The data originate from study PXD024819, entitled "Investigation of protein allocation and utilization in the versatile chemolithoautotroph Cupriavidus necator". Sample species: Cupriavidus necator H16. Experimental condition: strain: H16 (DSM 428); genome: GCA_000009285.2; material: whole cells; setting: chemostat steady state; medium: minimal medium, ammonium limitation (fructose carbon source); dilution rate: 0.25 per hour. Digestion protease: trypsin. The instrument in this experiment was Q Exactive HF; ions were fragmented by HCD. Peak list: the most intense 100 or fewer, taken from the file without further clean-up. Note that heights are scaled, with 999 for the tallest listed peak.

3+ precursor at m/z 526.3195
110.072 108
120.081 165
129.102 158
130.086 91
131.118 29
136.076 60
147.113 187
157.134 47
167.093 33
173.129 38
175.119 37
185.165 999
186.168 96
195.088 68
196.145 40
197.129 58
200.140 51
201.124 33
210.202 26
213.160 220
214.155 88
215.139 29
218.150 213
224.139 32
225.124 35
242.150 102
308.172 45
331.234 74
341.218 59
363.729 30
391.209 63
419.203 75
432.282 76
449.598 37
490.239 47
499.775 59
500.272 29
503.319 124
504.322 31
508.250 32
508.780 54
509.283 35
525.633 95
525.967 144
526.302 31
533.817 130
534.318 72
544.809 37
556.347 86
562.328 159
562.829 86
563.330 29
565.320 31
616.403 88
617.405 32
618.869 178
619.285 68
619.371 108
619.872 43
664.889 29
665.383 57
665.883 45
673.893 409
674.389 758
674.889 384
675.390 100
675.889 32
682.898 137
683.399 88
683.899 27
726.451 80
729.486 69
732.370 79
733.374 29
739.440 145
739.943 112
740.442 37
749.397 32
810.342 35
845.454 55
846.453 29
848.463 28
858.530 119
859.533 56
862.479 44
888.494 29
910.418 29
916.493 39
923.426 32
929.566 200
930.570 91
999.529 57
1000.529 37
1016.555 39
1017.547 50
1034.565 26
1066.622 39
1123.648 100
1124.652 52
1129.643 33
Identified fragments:
110.072,immonium H
129.102,y1-H2O
130.086,y1-NH3
147.113,y1
167.093,int. GH-CO
185.165,a2
186.168,a2 isotope
195.088,int. GH
197.129,int. TL-H2O
200.140,y2-H2O
201.124,y2-NH3
213.160,b2
214.155,int. IQ-CO
215.139,int. TL
218.150,y2
242.150,int. IQ
308.172,int. LGH
331.234,y3
341.218,b3
432.282,y4
503.319,y5
504.322,y5 isotope
533.817,y10++
534.318,y10++ isotope
562.328,y11++
562.829,y11++ isotope
563.330,y11++ 2nd isotope
616.403,y6
617.405,y6 isotope
618.869,y12++
619.371,y12++ isotope
619.872,y12++ 2nd isotope
673.893,y13-H2O++
674.389,y13-NH3++
674.889,y13-NH3++ isotope
675.390,y13-NH3++ 2nd isotope
675.889,y13-NH3++ 3rd isotope
682.898,y13++
683.399,y13++ isotope
683.899,y13++ 2nd isotope
729.486,y7
739.440,y14++
739.943,y14++ isotope
740.442,y14++ 2nd isotope
848.463,b8
858.530,y8
859.533,y8 isotope
929.566,y9
930.570,y9 isotope
1066.622,y10
1123.648,y11
1124.652,y11 isotope
Best hit: VIQLGHAELLATLAK [confident]
Mods: none; Mass error: +1.2 ppm; Matched intensity: 74%; From protein: PRTRC system ParB family protein (parB2, Q7WX30); Observed mass: 1575.937 Da